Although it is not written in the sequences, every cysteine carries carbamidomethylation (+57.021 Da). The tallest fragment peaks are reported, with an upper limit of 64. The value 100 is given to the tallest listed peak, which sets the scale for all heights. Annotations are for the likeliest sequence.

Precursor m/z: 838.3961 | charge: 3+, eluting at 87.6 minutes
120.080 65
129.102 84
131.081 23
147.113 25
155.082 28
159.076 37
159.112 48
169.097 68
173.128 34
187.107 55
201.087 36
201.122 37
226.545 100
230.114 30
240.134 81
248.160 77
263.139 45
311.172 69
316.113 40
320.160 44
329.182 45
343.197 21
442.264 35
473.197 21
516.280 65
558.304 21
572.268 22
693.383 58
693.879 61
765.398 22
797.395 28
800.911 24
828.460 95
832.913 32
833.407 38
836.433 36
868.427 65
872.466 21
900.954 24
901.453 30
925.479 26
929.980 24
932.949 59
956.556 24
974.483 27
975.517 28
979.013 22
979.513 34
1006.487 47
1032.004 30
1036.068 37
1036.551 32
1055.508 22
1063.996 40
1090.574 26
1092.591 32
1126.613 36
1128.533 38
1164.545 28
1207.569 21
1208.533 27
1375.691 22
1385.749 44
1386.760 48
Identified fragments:
147.113 y1
248.160 y2
1090.574 y9
1375.691 y12
797.395 y14^2
832.913 y15^2
868.427 y16^2
932.949 y17^2
1006.487 y18^2
1063.996 y19^2
1128.533 y20^2
1207.569 y22^2
187.107 b2
129.102 y1-H2O
765.398 y14-CH4SO^2
800.911 y15-CH4SO^2
836.433 y16-CH4SO^2
900.954 y17-CH4SO^2
974.483 y18-CH4SO^2
1032.004 y19-CH4SO^2
169.097 b2-H2O
240.134 b3-H2O
159.112 a2
316.113 int AED
120.080 F immonium
833.407 y15^2 isotope
901.453 y17-CH4SO^2 isotope
Proposed peptide: VSAEDFEAAM[Oxidation]AGLDDRLSELETK
Estimated confidence: firm, 99%
Matched intensity: 45% | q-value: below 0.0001 | From protein: S-layer protein (Ferpe_1923, H9UEM9) | Position in protein: 282-304 | Precursor neutral mass: 2512.166 Da

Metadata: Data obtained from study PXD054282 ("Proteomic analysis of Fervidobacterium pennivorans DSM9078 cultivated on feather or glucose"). Sample source (organism): Fervidobacterium pennivorans DSM 9078. Conditions of this sample: strain: DSM 9078; genome: CP003260. The sample was digested using trypsin. Which instrument? Orbitrap Exploris 480.